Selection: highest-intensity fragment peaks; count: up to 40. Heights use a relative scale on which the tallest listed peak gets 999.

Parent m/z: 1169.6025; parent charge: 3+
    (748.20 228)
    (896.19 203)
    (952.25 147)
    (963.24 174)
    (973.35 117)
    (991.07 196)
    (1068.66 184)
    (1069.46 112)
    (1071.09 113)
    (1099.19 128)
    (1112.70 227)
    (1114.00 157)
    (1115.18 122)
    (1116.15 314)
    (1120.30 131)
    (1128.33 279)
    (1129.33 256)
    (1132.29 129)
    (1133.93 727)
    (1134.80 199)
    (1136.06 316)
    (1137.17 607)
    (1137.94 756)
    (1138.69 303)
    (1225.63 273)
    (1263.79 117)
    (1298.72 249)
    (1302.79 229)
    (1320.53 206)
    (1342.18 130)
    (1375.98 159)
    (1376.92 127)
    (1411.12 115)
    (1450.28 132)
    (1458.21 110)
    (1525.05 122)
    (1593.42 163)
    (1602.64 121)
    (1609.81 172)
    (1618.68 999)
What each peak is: y16 = 1320.53; b4 = 748.20; b10 = 1298.72; b15^2 = 896.19; b31^2 = 1525.05; b33^2 +GE = 1618.68; y11-H2O = 973.35
Ranking:
1. (ac)-ASDK(itraq8)PGPGLEPQPVALLAVGAGGSGSGGGAM(ox)GEPR - 90%
Modified residues: acetylation on the N-terminus, an iTRAQ 8-plex tag on K4 and oxidation on M31
Molecular formula: C142[13C]7H244N43[15N]O51S
Calculated mass: 3505.7778 Da
Precursor error: +2.2 ppm
From protein: Neurobeachin (Nbea, A0A8I6AP41)
Location: 2-36

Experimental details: In terms of species, the sample is from Rattus rattus. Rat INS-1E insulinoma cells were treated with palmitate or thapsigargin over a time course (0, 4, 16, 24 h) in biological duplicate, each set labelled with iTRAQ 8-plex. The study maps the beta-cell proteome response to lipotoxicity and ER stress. Recorded for this sample: material: INS-1E insulinoma cells; strain: INS-1E. Enzymatic digestion was performed using trypsin. Fragmentation by CID; spectra measured on LTQ Orbitrap Velos. Fragment m/z values are accurate only to about 0.5.